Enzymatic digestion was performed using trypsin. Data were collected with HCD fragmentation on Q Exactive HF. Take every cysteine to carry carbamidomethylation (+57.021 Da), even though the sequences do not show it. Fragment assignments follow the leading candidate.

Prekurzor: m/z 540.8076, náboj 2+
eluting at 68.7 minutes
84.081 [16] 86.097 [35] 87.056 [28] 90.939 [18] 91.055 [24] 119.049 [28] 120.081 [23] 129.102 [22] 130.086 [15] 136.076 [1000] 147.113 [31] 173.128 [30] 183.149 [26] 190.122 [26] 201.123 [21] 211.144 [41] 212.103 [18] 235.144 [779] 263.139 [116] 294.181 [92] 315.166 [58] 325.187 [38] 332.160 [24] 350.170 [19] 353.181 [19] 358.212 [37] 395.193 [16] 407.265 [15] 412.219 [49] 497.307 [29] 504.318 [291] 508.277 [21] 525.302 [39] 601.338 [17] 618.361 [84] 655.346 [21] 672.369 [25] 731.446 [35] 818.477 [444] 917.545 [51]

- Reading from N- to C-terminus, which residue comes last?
  The residue is lysine (K).

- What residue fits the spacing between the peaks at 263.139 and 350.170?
  Peak-to-peak difference 87.031; matches serine (S), residue mass 87.032.

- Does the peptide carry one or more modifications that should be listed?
  None.

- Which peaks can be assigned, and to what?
  147.113 [y1 +K] | 294.181 [y2 +F] | 407.265 [y3 +L] | 504.318 [y4 +P] | 618.361 [y5 +N] | 731.446 [y6 +L] | 818.477 [y7 +S] | 917.545 [y8 +V] | 263.139 [b2 +YV] | 350.170 [b3 +S] | 129.102 [y1-H2O] | 130.086 [y1-NH3] | 601.338 [y5-NH3] | 332.160 [b3-H2O] | 235.144 [a2] | 173.128 [internal-SL-CO] | 183.149 [internal-PL-CO] | 201.123 [internal-SL] | 211.144 [internal-PL] | 212.103 [internal-NP] | 315.166 [internal-SLN] | 325.187 [internal-LNP] | 358.212 [internal-PLF] | 412.219 [internal-SLNP] | 84.081 [Imm-K-NH3] | 86.097 [Imm-L/I] | 87.056 [Imm-N] | 120.081 [Imm-F] | 136.076 [Imm-Y]

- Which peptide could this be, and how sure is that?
  YVSLNPLFK - 99%

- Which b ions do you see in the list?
  b2 and b3.

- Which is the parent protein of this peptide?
  Uncharacterized protein (PBR_2624, D8DYX9), residues 12 to 20.

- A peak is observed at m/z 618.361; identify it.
  m/z 618.361 is labelled y5, which refers to the last 5 residues (NPLFK), charge 1+.

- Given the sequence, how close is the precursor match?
  m/z calculated: 540.8080. Resulting error: -0.8 ppm.